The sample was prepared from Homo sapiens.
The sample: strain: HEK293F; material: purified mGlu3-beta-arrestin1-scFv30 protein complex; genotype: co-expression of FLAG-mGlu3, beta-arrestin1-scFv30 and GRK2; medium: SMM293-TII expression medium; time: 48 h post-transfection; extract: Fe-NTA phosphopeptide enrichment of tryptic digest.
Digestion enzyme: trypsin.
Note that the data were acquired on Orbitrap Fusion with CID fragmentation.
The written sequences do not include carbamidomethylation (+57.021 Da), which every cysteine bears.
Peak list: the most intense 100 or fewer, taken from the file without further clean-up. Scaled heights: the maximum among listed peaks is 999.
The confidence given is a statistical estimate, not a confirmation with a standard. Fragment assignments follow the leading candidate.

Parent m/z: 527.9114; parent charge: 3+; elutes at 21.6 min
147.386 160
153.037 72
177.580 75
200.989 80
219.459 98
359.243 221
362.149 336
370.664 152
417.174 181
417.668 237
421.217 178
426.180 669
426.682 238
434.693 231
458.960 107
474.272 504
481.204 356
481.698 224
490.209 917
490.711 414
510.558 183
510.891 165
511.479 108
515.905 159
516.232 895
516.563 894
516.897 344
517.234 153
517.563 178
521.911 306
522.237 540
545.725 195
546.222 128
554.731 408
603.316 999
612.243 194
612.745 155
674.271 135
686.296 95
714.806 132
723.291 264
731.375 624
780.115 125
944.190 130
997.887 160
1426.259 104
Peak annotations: 359.243: y3 +LAR, 474.272: y4 +D, 603.316: y5 +E, 731.375: y6 +Q, 723.291: b5, 362.149: b5²⁺, 426.180: b6²⁺ +Q, 490.209: b7²⁺ +Q, 554.731: b8²⁺ +E, 612.243: b9²⁺ +D, 421.217: y7-H2O²⁺, 417.174: b6-H2O²⁺, 417.668: b6-NH3²⁺, 481.204: b7-H2O²⁺, 481.698: b7-NH3²⁺, 545.725: b8-H2O²⁺, 521.911: precursor-H2O³⁺, 522.237: precursor-NH3³⁺, 426.682: b6²⁺ 13C, 490.711: b7²⁺ 13C, 546.222: b8-H2O²⁺ 13C, 612.745: b9²⁺ 13C
Putative peptide: (fo)-HHYEQQQEDLAR
Match probability: 0.25